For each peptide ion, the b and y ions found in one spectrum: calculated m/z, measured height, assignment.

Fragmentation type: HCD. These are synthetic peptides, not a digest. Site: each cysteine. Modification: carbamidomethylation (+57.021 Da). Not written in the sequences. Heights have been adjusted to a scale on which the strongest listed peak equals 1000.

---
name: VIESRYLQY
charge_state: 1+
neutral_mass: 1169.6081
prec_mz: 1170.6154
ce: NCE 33
ions:
- mz: 213.160
  intensity: 80
  label: "b2"
- mz: 310.140
  intensity: 50
  label: "y2"
- mz: 342.202
  intensity: 70
  label: "b3"
- mz: 423.224
  intensity: 20
  label: "y3"
- mz: 429.234
  intensity: 50
  label: "b4"
- mz: 585.336
  intensity: 280
  label: "b5"
- mz: 586.287
  intensity: 20
  label: "y4"
- mz: 742.388
  intensity: 40
  label: "y5"
- mz: 748.399
  intensity: 70
  label: "b6"
- mz: 829.420
  intensity: 1000
  label: "y6"
- mz: 861.483
  intensity: 90
  label: "b7"
- mz: 958.463
  intensity: 30
  label: "y7"
- mz: 989.541
  intensity: 230
  label: "b8"

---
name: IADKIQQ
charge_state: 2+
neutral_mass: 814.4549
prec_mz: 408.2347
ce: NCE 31
ions:
- mz: 147.076
  intensity: 290
  label: "y1"
- mz: 185.128
  intensity: 230
  label: "b2"
- mz: 275.135
  intensity: 350
  label: "y2"
- mz: 388.219
  intensity: 110
  label: "y3"
- mz: 428.250
  intensity: 620
  label: "b4"
- mz: 516.314
  intensity: 150
  label: "y4"
- mz: 541.334
  intensity: 100
  label: "b5"
- mz: 631.341
  intensity: 580
  label: "y5"
- mz: 702.378
  intensity: 1000
  label: "y6"

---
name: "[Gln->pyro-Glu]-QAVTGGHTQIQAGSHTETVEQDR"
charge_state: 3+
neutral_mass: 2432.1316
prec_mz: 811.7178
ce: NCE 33
ions:
- mz: 175.119
  intensity: 410
  label: "y1"
- mz: 183.076
  intensity: 20
  label: "b2"
- mz: 282.145
  intensity: 130
  label: "b3"
- mz: 290.146
  intensity: 30
  label: "y2"
- mz: 383.193
  intensity: 180
  label: "b4"
- mz: 418.204
  intensity: 220
  label: "y3"
- mz: 432.204
  intensity: 30
  label: "b9(2+)"
- mz: 440.214
  intensity: 40
  label: "b5"
- mz: 488.746
  intensity: 30
  label: "b10(2+)"
- mz: 497.235
  intensity: 40
  label: "b6"
- mz: 547.247
  intensity: 210
  label: "y4"
- mz: 557.760
  intensity: 250
  label: "y9(2+)"
- mz: 588.294
  intensity: 70
  label: "b12(2+)"
- mz: 601.276
  intensity: 40
  label: "y10(2+)"
- mz: 629.787
  intensity: 120
  label: "y11(2+)"
- mz: 634.294
  intensity: 360
  label: "b7"
- mz: 646.315
  intensity: 300
  label: "y5"
- mz: 665.305
  intensity: 200
  label: "y12(2+)"
- mz: 728.850
  intensity: 70
  label: "b15(2+)"
- mz: 729.334
  intensity: 120
  label: "y13(2+)"
- mz: 735.342
  intensity: 180
  label: "b8"
- mz: 747.363
  intensity: 440
  label: "y6"
- mz: 779.374
  intensity: 70
  label: "b16(2+)"
- mz: 785.876
  intensity: 150
  label: "y14(2+)"
- mz: 849.906
  intensity: 100
  label: "y15(2+)"
- mz: 863.401
  intensity: 360
  label: "b9"
- mz: 876.406
  intensity: 590
  label: "y7"
- mz: 894.419
  intensity: 50
  label: "b18(2+)"
- mz: 900.430
  intensity: 200
  label: "y16(2+)"
- mz: 968.959
  intensity: 60
  label: "y17(2+)"
- mz: 976.485
  intensity: 260
  label: "b10"
- mz: 977.453
  intensity: 1000
  label: "y8"
- mz: 997.470
  intensity: 60
  label: "y18(2+)"
- mz: 1008.474
  intensity: 40
  label: "b20(2+)"
- mz: 1025.980
  intensity: 120
  label: "y19(2+)"
- mz: 1076.504
  intensity: 60
  label: "y20(2+)"
- mz: 1104.543
  intensity: 130
  label: "b11"
- mz: 1114.512
  intensity: 170
  label: "y9"
- mz: 1175.580
  intensity: 70
  label: "b12"
- mz: 1201.544
  intensity: 70
  label: "y10"
- mz: 1232.602
  intensity: 60
  label: "b13"
- mz: 1258.566
  intensity: 200
  label: "y11"
- mz: 1319.634
  intensity: 60
  label: "b14"
- mz: 1329.603
  intensity: 210
  label: "y12"
- mz: 1457.661
  intensity: 100
  label: "y13"
- mz: 1570.746
  intensity: 40
  label: "y14"

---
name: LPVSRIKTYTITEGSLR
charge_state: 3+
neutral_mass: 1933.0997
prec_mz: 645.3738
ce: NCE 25
ions:
- mz: 432.257
  intensity: 286
  label: "y4"
- mz: 529.821
  intensity: 143
  label: "b9(2+)"
- mz: 561.299
  intensity: 286
  label: "y5"
- mz: 580.345
  intensity: 429
  label: "b10(2+)"
- mz: 636.887
  intensity: 571
  label: "b11(2+)"
- mz: 662.347
  intensity: 1000
  label: "y6"
- mz: 775.431
  intensity: 286
  label: "y7"
- mz: 862.489
  intensity: 429
  label: "y15(2+)"
- mz: 876.479
  intensity: 286
  label: "y8"
- mz: 911.015
  intensity: 429
  label: "y16(2+)"

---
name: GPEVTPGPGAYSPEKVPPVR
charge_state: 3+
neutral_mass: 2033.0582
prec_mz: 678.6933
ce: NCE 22
ions:
- mz: 155.081
  intensity: 30
  label: "b2"
- mz: 284.124
  intensity: 120
  label: "b3"
- mz: 383.193
  intensity: 90
  label: "b4"
- mz: 468.293
  intensity: 30
  label: "y4"
- mz: 484.240
  intensity: 210
  label: "b5"
- mz: 698.883
  intensity: 40
  label: "y13(2+)"
- mz: 727.394
  intensity: 50
  label: "y14(2+)"
- mz: 775.920
  intensity: 1000
  label: "y15(2+)"
- mz: 826.444
  intensity: 420
  label: "y16(2+)"
- mz: 875.978
  intensity: 100
  label: "y17(2+)"
- mz: 940.499
  intensity: 50
  label: "y18(2+)"

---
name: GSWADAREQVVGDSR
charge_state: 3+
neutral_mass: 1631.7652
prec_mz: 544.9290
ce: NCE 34
ions:
- mz: 145.061
  intensity: 50
  label: "b2"
- mz: 175.119
  intensity: 120
  label: "y1"
- mz: 262.151
  intensity: 1000
  label: "y2"
- mz: 267.138
  intensity: 20
  label: "y5(2+)"
- mz: 331.140
  intensity: 70
  label: "b3"
- mz: 377.178
  intensity: 20
  label: "y3"
- mz: 402.177
  intensity: 20
  label: "b4"
- mz: 434.199
  intensity: 200
  label: "y4"
- mz: 523.273
  intensity: 50
  label: "y9(2+)"
- mz: 533.268
  intensity: 220
  label: "y5"
- mz: 550.760
  intensity: 20
  label: "b10(2+)"
- mz: 558.791
  intensity: 980
  label: "y10(2+)"
- mz: 616.305
  intensity: 660
  label: "y11(2+)"
- mz: 632.336
  intensity: 90
  label: "y6"
- mz: 651.823
  intensity: 1000
  label: "y12(2+)"
- mz: 744.863
  intensity: 250
  label: "y13(2+)"
- mz: 760.395
  intensity: 50
  label: "y7"
- mz: 889.437
  intensity: 40
  label: "y8"
- mz: 1001.444
  intensity: 50
  label: "b9"
- mz: 1100.512
  intensity: 20
  label: "b10"

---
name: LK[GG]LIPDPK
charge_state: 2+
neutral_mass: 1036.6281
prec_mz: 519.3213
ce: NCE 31
ions:
- mz: 147.113
  intensity: 80
  label: "y1"
- mz: 244.166
  intensity: 1000
  label: "y2"
- mz: 356.229
  intensity: 140
  label: "b2"
- mz: 359.193
  intensity: 10
  label: "y3"
- mz: 456.245
  intensity: 200
  label: "y4"
- mz: 462.779
  intensity: 20
  label: "y7(2+)"
- mz: 469.313
  intensity: 240
  label: "b3"
- mz: 569.329
  intensity: 50
  label: "y5"
- mz: 582.397
  intensity: 240
  label: "b4"
- mz: 682.413
  intensity: 160
  label: "y6"
- mz: 794.477
  intensity: 90
  label: "b6"
- mz: 924.551
  intensity: 30
  label: "y7"

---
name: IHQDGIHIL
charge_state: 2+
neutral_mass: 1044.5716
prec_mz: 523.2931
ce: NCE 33
ions:
- mz: 132.102
  intensity: 30
  label: "y1"
- mz: 245.186
  intensity: 190
  label: "y2"
- mz: 251.150
  intensity: 950
  label: "b2"
- mz: 379.209
  intensity: 150
  label: "b3"
- mz: 382.245
  intensity: 260
  label: "y3"
- mz: 401.204
  intensity: 1000
  label: "b7(2+)"
- mz: 457.746
  intensity: 110
  label: "b8(2+)"
- mz: 466.751
  intensity: 660
  label: "y8(2+)"
- mz: 494.236
  intensity: 50
  label: "b4"
- mz: 551.257
  intensity: 460
  label: "b5"
- mz: 552.350
  intensity: 70
  label: "y5"
- mz: 664.341
  intensity: 630
  label: "b6"
- mz: 667.377
  intensity: 80
  label: "y6"
- mz: 795.436
  intensity: 160
  label: "y7"
- mz: 801.400
  intensity: 170
  label: "b7"
- mz: 932.495
  intensity: 40
  label: "y8"

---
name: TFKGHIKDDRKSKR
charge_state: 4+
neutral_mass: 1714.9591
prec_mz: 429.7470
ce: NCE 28
ions:
- mz: 175.119
  intensity: 105
  label: "y1"
- mz: 249.123
  intensity: 70
  label: "b2"
- mz: 286.153
  intensity: 35
  label: "b5(2+)"
- mz: 337.725
  intensity: 105
  label: "y5(2+)"
- mz: 344.868
  intensity: 23
  label: "y8(3+)"
- mz: 382.563
  intensity: 105
  label: "y9(3+)"
- mz: 395.238
  intensity: 674
  label: "y6(2+)"
- mz: 406.742
  intensity: 23
  label: "b7(2+)"
- mz: 428.249
  intensity: 58
  label: "y10(3+)"
- mz: 447.257
  intensity: 233
  label: "y11(3+)"
- mz: 452.752
  intensity: 93
  label: "y7(2+)"
- mz: 464.256
  intensity: 140
  label: "b8(2+)"
- mz: 489.955
  intensity: 1000
  label: "y12(3+)"
- mz: 514.623
  intensity: 35
  label: "b13(3+)"
- mz: 516.799
  intensity: 279
  label: "y8(2+)"
- mz: 518.341
  intensity: 35
  label: "y4"
- mz: 521.769
  intensity: 12
  label: "b9(2+)"
- mz: 538.978
  intensity: 442
  label: "y13(3+)"
- mz: 571.299
  intensity: 116
  label: "b5"
- mz: 573.341
  intensity: 128
  label: "y9(2+)"
- mz: 641.871
  intensity: 23
  label: "y10(2+)"
- mz: 670.381
  intensity: 116
  label: "y11(2+)"

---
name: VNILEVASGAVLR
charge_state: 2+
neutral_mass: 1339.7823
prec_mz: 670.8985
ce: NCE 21
ions:
- mz: 175.119
  intensity: 100
  label: "y1"
- mz: 214.119
  intensity: 630
  label: "b2"
- mz: 288.203
  intensity: 140
  label: "y2"
- mz: 327.203
  intensity: 780
  label: "b3"
- mz: 387.271
  intensity: 110
  label: "y3"
- mz: 440.287
  intensity: 360
  label: "b4"
- mz: 458.309
  intensity: 110
  label: "y4"
- mz: 507.801
  intensity: 20
  label: "y10(2+)"
- mz: 515.330
  intensity: 490
  label: "y5"
- mz: 564.343
  intensity: 140
  label: "y11(2+)"
- mz: 569.329
  intensity: 440
  label: "b5"
- mz: 602.362
  intensity: 650
  label: "y6"
- mz: 621.364
  intensity: 50
  label: "y12(2+)"
- mz: 668.398
  intensity: 360
  label: "b6"
- mz: 673.399
  intensity: 1000
  label: "y7"
- mz: 739.435
  intensity: 260
  label: "b7"
- mz: 772.468
  intensity: 740
  label: "y8"
- mz: 826.467
  intensity: 130
  label: "b8"
- mz: 883.488
  intensity: 40
  label: "b9"
- mz: 901.510
  intensity: 930
  label: "y9"
- mz: 954.525
  intensity: 70
  label: "b10"
- mz: 1014.594
  intensity: 680
  label: "y10"
- mz: 1053.594
  intensity: 50
  label: "b11"
- mz: 1127.678
  intensity: 190
  label: "y11"
- mz: 1166.678
  intensity: 30
  label: "b12"
- mz: 1241.721
  intensity: 10
  label: "y12"

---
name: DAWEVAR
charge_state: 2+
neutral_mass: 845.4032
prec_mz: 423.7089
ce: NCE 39
ions:
- mz: 175.119
  intensity: 640
  label: "y1"
- mz: 187.071
  intensity: 90
  label: "b2"
- mz: 246.156
  intensity: 240
  label: "y2"
- mz: 345.224
  intensity: 560
  label: "y3"
- mz: 373.151
  intensity: 20
  label: "b3"
- mz: 474.267
  intensity: 1000
  label: "y4"
- mz: 660.346
  intensity: 350
  label: "y5"

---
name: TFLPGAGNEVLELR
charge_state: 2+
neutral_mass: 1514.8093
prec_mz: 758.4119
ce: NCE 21
ions:
- mz: 249.123
  intensity: 190
  label: "b2"
- mz: 288.203
  intensity: 10
  label: "y2"
- mz: 362.207
  intensity: 110
  label: "b3"
- mz: 577.812
  intensity: 1000
  label: "y11(2+)"
- mz: 587.319
  intensity: 20
  label: "b6"
- mz: 634.354
  intensity: 220
  label: "y12(2+)"
- mz: 929.505
  intensity: 30
  label: "y8"
- mz: 1057.564
  intensity: 10
  label: "y10"
- mz: 1154.616
  intensity: 190
  label: "y11"

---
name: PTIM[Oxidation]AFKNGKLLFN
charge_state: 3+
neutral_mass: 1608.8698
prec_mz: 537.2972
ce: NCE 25
ions:
- mz: 133.061
  intensity: 690
  label: "y1"
- mz: 199.108
  intensity: 260
  label: "b2"
- mz: 280.129
  intensity: 280
  label: "y2"
- mz: 312.192
  intensity: 50
  label: "b3"
- mz: 393.213
  intensity: 50
  label: "y3"
- mz: 403.217
  intensity: 80
  label: "b7(2+)"
- mz: 459.227
  intensity: 80
  label: "b4"
- mz: 460.239
  intensity: 70
  label: "b8(2+)"
- mz: 467.279
  intensity: 100
  label: "y8(2+)"
- mz: 506.297
  intensity: 30
  label: "y4"
- mz: 530.264
  intensity: 220
  label: "b5"
- mz: 540.814
  intensity: 50
  label: "y9(2+)"
- mz: 552.797
  intensity: 80
  label: "b10(2+)"
- mz: 576.332
  intensity: 50
  label: "y10(2+)"
- mz: 609.339
  intensity: 190
  label: "b11(2+)"
- mz: 634.392
  intensity: 50
  label: "y5"
- mz: 649.850
  intensity: 170
  label: "y11(2+)"
- mz: 665.881
  intensity: 360
  label: "b12(2+)"
- mz: 677.333
  intensity: 210
  label: "b6"
- mz: 691.414
  intensity: 190
  label: "y6"
- mz: 706.392
  intensity: 580
  label: "y12(2+)"
- mz: 739.415
  intensity: 740
  label: "b13(2+)"
- mz: 756.916
  intensity: 1000
  label: "y13(2+)"
- mz: 805.457
  intensity: 390
  label: "y7"
- mz: 933.552
  intensity: 60
  label: "y8"

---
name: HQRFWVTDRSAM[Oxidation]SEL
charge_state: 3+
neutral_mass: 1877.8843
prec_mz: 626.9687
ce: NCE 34
ions:
- mz: 132.102
  intensity: 1000
  label: "y1"
- mz: 211.617
  intensity: 200
  label: "b3(2+)"
- mz: 266.125
  intensity: 240
  label: "b2"
- mz: 285.151
  intensity: 50
  label: "b4(2+)"
- mz: 378.190
  intensity: 470
  label: "b5(2+)"
- mz: 422.226
  intensity: 80
  label: "b3"
- mz: 427.725
  intensity: 370
  label: "b6(2+)"
- mz: 478.248
  intensity: 100
  label: "b7(2+)"
- mz: 535.762
  intensity: 150
  label: "b8(2+)"
- mz: 569.294
  intensity: 140
  label: "b4"
- mz: 613.812
  intensity: 110
  label: "b9(2+)"
- mz: 657.329
  intensity: 200
  label: "b10(2+)"
- mz: 692.847
  intensity: 490
  label: "b11(2+)"
- mz: 755.374
  intensity: 470
  label: "b5"
- mz: 766.365
  intensity: 610
  label: "b12(2+)"
- mz: 807.391
  intensity: 60
  label: "y13(2+)"
- mz: 809.881
  intensity: 380
  label: "b13(2+)"
- mz: 854.442
  intensity: 140
  label: "b6"
- mz: 871.420
  intensity: 200
  label: "y14(2+)"
- mz: 874.402
  intensity: 440
  label: "b14(2+)"
- mz: 1025.457
  intensity: 200
  label: "y9"
- mz: 1070.517
  intensity: 270
  label: "b8"